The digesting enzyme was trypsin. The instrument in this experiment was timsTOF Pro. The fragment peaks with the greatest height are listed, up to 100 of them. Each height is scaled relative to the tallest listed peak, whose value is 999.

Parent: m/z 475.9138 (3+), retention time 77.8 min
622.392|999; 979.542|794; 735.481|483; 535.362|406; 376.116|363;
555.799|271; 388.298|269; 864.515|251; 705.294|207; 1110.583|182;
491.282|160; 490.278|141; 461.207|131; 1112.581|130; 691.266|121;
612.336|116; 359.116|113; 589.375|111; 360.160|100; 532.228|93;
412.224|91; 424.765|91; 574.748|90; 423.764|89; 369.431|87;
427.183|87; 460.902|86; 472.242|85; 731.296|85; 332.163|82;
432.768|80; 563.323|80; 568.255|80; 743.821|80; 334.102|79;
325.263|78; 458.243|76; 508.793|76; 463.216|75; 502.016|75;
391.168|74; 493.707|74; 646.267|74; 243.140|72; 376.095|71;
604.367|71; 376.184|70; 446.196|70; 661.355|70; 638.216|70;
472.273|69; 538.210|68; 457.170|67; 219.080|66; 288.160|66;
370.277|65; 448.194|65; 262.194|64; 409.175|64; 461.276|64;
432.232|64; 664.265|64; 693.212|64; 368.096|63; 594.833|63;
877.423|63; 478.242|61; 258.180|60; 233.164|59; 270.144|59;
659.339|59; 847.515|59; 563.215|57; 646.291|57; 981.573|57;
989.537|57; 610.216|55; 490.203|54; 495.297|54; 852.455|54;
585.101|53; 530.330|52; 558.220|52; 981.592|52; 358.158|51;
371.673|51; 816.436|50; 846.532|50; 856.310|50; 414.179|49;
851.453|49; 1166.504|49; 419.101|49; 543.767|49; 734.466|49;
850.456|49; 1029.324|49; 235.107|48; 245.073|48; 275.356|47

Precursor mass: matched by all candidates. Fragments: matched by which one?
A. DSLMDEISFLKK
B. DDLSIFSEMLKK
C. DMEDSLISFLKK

DSLMDEISFLKK, labeled A. Number of matched b and y ions: 12 for A, 1 for B and 6 for C.

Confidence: very high
Assignments:
mz,ion
388.298,y(3)
535.362,y(4)
622.392,y(5)
735.481,y(6)
864.515,y(7)
432.768,y(7)(2+)
979.542,y(8)
490.278,y(8)(2+)
1110.583,y(9)
555.799,y(9)(2+)
612.336,y(10)(2+)
691.266,b(6)
258.180,y(2)-NH3
423.764,y(7)-H2O(2+)
288.160,a(3)
235.107,int SF
332.163,int SLM
360.160,int LMD
376.116,int MDE
461.276,int ISFL